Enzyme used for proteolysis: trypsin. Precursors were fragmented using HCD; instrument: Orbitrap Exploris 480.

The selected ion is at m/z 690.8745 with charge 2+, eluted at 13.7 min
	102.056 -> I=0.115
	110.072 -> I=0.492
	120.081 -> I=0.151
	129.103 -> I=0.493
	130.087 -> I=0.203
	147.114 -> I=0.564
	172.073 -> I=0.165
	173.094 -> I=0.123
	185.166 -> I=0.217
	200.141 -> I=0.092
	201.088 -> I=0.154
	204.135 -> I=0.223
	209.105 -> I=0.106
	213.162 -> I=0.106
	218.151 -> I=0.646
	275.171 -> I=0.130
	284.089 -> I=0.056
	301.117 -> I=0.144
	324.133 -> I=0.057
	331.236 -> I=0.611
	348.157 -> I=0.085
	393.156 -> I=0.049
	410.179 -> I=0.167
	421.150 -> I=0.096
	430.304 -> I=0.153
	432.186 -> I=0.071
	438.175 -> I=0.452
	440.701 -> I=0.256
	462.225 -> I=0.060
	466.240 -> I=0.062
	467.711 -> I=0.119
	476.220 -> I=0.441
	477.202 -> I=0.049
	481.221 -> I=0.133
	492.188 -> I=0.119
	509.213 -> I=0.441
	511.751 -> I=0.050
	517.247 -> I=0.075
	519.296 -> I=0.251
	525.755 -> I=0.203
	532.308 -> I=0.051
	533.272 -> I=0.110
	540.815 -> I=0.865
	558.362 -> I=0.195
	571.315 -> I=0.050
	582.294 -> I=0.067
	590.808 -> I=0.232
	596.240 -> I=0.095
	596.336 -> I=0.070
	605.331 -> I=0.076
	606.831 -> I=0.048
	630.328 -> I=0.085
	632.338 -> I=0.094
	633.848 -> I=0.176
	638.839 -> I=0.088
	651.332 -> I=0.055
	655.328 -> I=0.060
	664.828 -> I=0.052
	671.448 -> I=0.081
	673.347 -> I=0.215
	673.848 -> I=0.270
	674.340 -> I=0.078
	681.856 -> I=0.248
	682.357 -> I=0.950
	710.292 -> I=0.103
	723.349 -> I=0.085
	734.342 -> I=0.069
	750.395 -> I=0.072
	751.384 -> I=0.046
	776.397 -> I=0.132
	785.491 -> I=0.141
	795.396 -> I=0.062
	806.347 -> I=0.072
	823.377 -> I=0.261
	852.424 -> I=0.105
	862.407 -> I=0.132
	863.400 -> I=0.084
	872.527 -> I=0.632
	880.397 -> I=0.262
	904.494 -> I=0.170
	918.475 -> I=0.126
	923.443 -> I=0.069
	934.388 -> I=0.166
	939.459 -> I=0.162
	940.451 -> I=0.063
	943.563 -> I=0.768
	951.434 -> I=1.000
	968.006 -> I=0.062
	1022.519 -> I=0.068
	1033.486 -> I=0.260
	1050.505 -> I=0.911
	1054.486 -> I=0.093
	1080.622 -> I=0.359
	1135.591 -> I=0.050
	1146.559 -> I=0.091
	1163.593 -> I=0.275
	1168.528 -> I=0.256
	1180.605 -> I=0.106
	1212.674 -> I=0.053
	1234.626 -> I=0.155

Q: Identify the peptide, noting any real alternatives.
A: NGEHASNLGAVLAK
ID confidence: probable

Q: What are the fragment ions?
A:
951.434 b10
682.357 prec-NH3^2
1050.505 b11
540.815 y11^2
943.563 y10
218.151 y2
872.527 y9
331.236 y3
147.114 y1
129.103 y1-H2O
110.072 imm H
438.175 b4
509.213 b5
476.220 b10^2
1080.622 y11
1163.593 b12
880.397 b9
823.377 b8
1033.486 b11-NH3
440.701 b9^2
681.856 prec-H2O^2
185.166 int(VL-CO)
525.755 b11^2
130.087 y1-NH3
558.362 y6
633.848 y13^2
410.179 a4
172.073 b2
1234.626 b13
430.304 y4
301.117 b3
785.491 y8
481.221 a5
467.711 b10-NH3^2
492.188 b5-NH3
102.056 imm E
209.105 int(HA)
213.162 int(VL)
710.292 b7
421.150 b4-NH3
596.240 b6
200.141 y2-H2O
1146.559 b12-NH3
671.448 y7
605.331 y12^2
517.247 b11-NH3^2
806.347 b8-NH3
432.186 b9-NH3^2
596.336 y12-H2O^2
923.443 a10
582.294 b12^2
324.133 int(GEH)
284.089 b3-NH3
1135.591 a12
Further peaks fit a co-eluting peptide: AEFEKEQPFAGK, 2+, precursor 690.85. Ions: b2 201.088, y2 204.135, y3 275.171, b3 348.157, b4 477.202, y5 519.296, b6 734.342, y7 776.397, y8 904.494, y10 1180.605